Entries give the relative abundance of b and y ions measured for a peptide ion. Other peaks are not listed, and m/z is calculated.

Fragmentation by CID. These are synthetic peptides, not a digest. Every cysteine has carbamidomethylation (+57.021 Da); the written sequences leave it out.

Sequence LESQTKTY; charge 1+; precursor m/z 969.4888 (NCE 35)
> 330.166(200) [b3]
> 411.224(1000) [y3]
> 458.225(700) [b4]
> 512.271(1200) [y4]
> 559.272(2800) [b5]
> 640.330(300) [y5]
> 687.367(3798) [b6]
> 727.362(4699) [y6]
> 788.415(9999) [b7]
> 856.405(200) [y7]

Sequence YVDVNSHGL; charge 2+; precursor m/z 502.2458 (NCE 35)
> 189.123(118) [y2]
> 263.139(2942) [b2]
> 264.132(353) [y5^2+]
> 313.666(4353) [y6^2+]
> 326.182(118) [y3]
> 371.180(235) [y7^2+]
> 378.166(941) [b3]
> 413.214(353) [y4]
> 436.698(235) [b8^2+]
> 477.234(471) [b4]
> 527.257(1412) [y5]
> 591.277(118) [b5]
> 626.326(823) [y6]
> 741.353(9999) [y7]
> 840.421(353) [y8]

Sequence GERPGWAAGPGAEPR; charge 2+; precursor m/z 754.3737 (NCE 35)
> 272.172(4599) [y2]
> 343.172(1100) [b3]
> 497.247(100) [b5]
> 554.270(200) [b12^2+]
> 583.291(500) [y12^2+]
> 626.326(600) [y6]
> 661.342(3701) [y13^2+]
> 667.318(100) [b14^2+]
> 683.326(1400) [b6]
> 725.863(300) [y14^2+]
> 825.400(1500) [b8]
> 882.422(500) [b9]
> 1011.501(300) [y10]
> 1036.496(200) [b11]
> 1068.522(200) [y11]
> 1107.533(500) [b12]
> 1165.575(3601) [y12]
> 1236.576(9999) [b13]
> 1333.628(200) [b14]

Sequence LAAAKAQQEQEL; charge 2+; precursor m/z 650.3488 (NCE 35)
> 256.166(400) [b3]
> 261.145(300) [y2]
> 327.203(700) [b4]
> 327.700(100) [b7^2+]
> 389.203(400) [y3]
> 455.298(1000) [b5]
> 456.251(200) [b9^2+]
> 518.246(800) [y4]
> 520.280(800) [b10^2+]
> 526.335(800) [b6]
> 558.288(1300) [y10^2+]
> 584.801(9999) [b11^2+]
> 593.807(300) [y11^2+]
> 654.393(200) [b7]
> 774.363(500) [y6]
> 782.452(2300) [b8]
> 845.400(1000) [y7]
> 911.495(1600) [b9]
> 973.495(500) [y8]
> 1039.553(2099) [b10]
> 1044.532(400) [y9]
> 1115.569(400) [y10]

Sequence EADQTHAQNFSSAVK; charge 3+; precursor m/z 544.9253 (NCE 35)
> 319.679(263) [y6^2+]
> 376.701(1316) [y7^2+]
> 404.250(526) [y4]
> 476.248(789) [y9^2+]
> 491.282(4211) [y5]
> 595.302(9999) [y11^2+]
> 638.351(1842) [y6]
> 659.331(1053) [y12^2+]
> 716.844(1578) [y13^2+]
> 752.394(3156) [y7]
> 753.316(1053) [b7]

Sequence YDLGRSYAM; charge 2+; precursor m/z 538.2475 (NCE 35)
> 221.095(724) [y2]
> 279.098(2610) [b2]
> 392.182(580) [b3]
> 399.202(1449) [y7^2+]
> 449.203(9999) [b4]
> 456.716(580) [y8^2+]
> 463.722(2754) [b8^2+]
> 471.191(145) [y4]
> 605.304(290) [b5]
> 627.292(290) [y5]
> 684.313(1883) [y6]
> 692.336(290) [b6]
> 797.397(2754) [y7]
> 855.400(2029) [b7]
> 912.424(724) [y8]
> 926.437(3479) [b8]

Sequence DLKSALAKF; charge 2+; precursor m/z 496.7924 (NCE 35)
> 166.086(800) [y1]
> 229.118(400) [b2]
> 294.181(1200) [y2]
> 357.213(400) [b3]
> 365.218(900) [y3]
> 382.737(3601) [y7^2+]
> 414.253(500) [b8^2+]
> 439.279(9999) [y8^2+]
> 444.245(600) [b4]
> 478.302(900) [y4]
> 515.282(400) [b5]
> 549.340(800) [y5]
> 628.366(1400) [b6]
> 636.372(4199) [y6]
> 699.404(4499) [b7]
> 764.466(1600) [y7]
> 827.499(1400) [b8]

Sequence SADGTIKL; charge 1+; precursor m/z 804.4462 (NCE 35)
> 260.197(2602) [y2]
> 274.103(822) [b3]
> 331.125(274) [b4]
> 373.281(1781) [y3]
> 432.173(1781) [b5]
> 474.329(822) [y4]
> 531.350(9999) [y5]
> 545.257(3698) [b6]
> 646.377(3012) [y6]
> 673.352(1644) [b7]